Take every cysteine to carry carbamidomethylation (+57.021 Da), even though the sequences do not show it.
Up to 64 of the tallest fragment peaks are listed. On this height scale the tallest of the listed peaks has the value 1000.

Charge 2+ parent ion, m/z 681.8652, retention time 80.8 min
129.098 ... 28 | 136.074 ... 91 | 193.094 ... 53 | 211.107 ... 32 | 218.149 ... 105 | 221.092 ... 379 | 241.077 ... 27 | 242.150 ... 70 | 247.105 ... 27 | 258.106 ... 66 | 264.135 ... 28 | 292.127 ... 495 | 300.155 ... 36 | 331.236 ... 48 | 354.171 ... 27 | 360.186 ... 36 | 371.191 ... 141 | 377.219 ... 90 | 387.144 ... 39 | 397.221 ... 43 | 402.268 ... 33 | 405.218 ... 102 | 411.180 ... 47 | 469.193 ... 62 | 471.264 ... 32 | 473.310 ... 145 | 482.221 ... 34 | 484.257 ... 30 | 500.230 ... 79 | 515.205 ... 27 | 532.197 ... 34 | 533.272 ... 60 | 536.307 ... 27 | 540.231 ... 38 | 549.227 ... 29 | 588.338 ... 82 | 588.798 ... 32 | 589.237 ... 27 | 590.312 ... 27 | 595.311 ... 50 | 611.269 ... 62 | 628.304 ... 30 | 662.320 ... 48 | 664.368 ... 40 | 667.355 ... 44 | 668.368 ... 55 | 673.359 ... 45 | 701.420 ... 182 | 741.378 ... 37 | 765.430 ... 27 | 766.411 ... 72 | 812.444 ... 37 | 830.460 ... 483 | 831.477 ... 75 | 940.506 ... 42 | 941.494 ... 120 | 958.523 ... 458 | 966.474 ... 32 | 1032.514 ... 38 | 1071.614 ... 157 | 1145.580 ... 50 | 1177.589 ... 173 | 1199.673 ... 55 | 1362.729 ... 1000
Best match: YGALQEIDAAIAK - 0.99
Mods: none
Chemical formula: C61H99N15O20
Monoisotopic mass: 1361.7191 Da
Precursor error: -2.4 ppm
Matched intensity: 76%
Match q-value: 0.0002
Measured neutral mass: 1361.716 Da
Residues the ladder does not order: A12-K13
Assigned peaks:
ion	m/z
y2	218.15
y3	331.24
y4	402.27
y5	473.31
y6	588.34
y7	701.42
y8	830.46
y9	958.52
y10	1071.61
y10^2	536.31
y12	1199.67
b2	221.09
b3	292.13
b4	405.22
b5	533.27
b6	662.32
b10	1032.51
b11	1145.58
y8-H2O	812.44
y9-H2O	940.51
y9-NH3	941.49
a2	193.09
a3	264.14
a4	377.22
parent-NH3^2	673.36
parent	1362.73
int. LQ	242.15
int. IDA	300.16
int. LQE	371.19
immonium Y	136.07

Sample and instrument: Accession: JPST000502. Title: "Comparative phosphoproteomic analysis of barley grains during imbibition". Recorded for this sample: organism: Hordeum vulgare; strain: Golden Promise; material: embryo; extract: phosphopeptide enrichment (HAMMOC, titania). The protein sample was treated with trypsin for digestion. The mass spectrometer was TripleTOF 5600.